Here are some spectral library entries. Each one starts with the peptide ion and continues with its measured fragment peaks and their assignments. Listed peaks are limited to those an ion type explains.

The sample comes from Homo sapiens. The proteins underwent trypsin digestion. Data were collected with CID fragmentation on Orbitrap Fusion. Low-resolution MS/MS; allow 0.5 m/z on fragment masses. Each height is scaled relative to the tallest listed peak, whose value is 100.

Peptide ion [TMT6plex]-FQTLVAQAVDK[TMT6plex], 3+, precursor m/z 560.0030
(544.9, 100) "b(8)++"
(376.3, 51) "y(1)"
(594.5, 46) "b(9)++"
(491.3, 30) "y(2)"
(590.4, 28) "y(3)"
(445.4, 14) "b(6)++"
(509.4, 10) "b(7)++"
(409.8, 9) "b(5)++"
(818.4, 7) "b(5)"
(573.4, 7) "y(3)-NH3"
(661.3, 7) "y(4)"
(591.4, 4) "y(3) isotope"
(377.2, 4) "b(1)"
(572.3, 3) "y(3)-H2O"
(719.3, 3) "b(4)"
(651.6, 3) "y(10)++"
(430.9, 3) "y(6)++"
(386.3, 3) "y(5)-H2O++"
(473.2, 2) "y(2)-H2O"
(819.4, 2) "b(5) isotope"
(662.5, 1) "y(4) isotope"
Estimated probability: 99%